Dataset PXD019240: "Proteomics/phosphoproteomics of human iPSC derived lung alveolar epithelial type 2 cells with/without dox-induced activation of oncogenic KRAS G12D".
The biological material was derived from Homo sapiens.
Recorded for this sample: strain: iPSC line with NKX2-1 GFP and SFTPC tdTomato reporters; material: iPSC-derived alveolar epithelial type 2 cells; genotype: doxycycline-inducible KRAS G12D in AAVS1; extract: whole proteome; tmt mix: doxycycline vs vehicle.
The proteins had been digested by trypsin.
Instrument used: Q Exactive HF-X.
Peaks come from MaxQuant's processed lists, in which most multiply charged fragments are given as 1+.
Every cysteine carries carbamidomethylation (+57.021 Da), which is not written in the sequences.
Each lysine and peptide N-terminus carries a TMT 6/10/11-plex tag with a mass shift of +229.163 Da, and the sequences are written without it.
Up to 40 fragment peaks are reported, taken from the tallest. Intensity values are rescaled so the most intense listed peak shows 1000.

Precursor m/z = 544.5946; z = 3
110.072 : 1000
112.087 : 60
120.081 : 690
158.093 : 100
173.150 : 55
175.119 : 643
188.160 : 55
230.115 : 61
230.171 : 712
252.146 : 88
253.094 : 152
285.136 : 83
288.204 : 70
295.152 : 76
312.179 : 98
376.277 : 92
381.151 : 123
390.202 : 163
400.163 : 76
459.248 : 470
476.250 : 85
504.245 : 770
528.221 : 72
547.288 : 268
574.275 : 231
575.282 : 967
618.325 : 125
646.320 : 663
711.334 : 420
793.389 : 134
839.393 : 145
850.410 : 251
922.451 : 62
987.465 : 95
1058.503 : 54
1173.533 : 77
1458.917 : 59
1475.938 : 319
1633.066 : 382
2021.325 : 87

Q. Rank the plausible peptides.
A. CNAAFGAHDFHR
Probability correct: 99%
Alternatives: n/a

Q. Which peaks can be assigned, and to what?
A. y1 (175.119), y2 (312.179), y3 (459.248), y4 (574.275), y5 (711.334), y7 (839.393), b1 (390.202), b2 (504.245), b3 (575.282), b4 (646.320), b5 (793.389), b6 (850.410), b8 (1058.503), b9 (1173.533), y1-NH3 (158.093), y2-NH3 (295.152), a2 (476.250), a3 (547.288), a4 (618.325), HD internal (253.094), FH internal (285.136), GAHD internal (381.151), HDF internal (400.163), imm H (110.072), imm R-NH3 (112.087), imm F (120.081), intact tag (230.171)

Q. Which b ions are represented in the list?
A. b1, b2, b3, b4, b5, b6, b8 and b9.

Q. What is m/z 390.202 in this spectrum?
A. The signal at m/z 390.202 corresponds to b1, namely the first residue (C), charge 1+.

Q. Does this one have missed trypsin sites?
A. Missed sites: 0.